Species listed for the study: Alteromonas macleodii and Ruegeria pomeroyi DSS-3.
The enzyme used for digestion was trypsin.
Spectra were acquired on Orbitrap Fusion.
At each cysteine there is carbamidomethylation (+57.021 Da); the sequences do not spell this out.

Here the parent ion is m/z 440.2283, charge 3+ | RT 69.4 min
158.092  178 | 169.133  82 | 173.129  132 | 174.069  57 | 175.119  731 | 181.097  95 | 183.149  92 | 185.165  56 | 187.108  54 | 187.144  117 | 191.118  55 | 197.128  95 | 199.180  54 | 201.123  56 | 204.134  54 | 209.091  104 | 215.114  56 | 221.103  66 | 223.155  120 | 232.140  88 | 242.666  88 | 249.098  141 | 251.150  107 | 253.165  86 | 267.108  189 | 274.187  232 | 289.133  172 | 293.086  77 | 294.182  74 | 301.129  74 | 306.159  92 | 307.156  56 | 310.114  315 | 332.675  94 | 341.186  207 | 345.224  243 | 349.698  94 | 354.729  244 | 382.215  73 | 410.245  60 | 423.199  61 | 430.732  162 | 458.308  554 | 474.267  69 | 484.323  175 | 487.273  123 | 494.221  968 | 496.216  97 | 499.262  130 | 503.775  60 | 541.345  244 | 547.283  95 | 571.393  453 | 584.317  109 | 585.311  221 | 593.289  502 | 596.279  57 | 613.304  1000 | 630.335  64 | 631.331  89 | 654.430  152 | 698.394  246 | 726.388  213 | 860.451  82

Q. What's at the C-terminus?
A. Arginine (R).

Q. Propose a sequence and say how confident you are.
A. IRDNNLVGMMR, firm, 99%

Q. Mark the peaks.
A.
* 613.30 = b5
* 494.22 = y4
* 175.12 = y1
* 593.29 = y5
* 698.39 = a6
* 585.31 = a5
* 726.39 = b6
* 158.09 = y1-NH3
* 289.13 = y2-NH3
* 499.26 = b4
* 306.16 = y2
* 253.17 = b2-NH3
* 596.28 = b5-NH3
* 307.16 = b5++

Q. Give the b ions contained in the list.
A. b4, b5 and b6.

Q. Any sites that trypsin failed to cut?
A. The missed-cleavage count is 1, with no cut after R2.

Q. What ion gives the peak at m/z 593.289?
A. Identity of m/z 593.289: y5 - the last 5 residues (VGMMR), charge 1+.

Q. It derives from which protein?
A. L-carnitine dehydrogenase/betainyl-CoA thioesterase (SPO1436, Q5LTH8, Ruegeria pomeroyi), residues 291 to 301.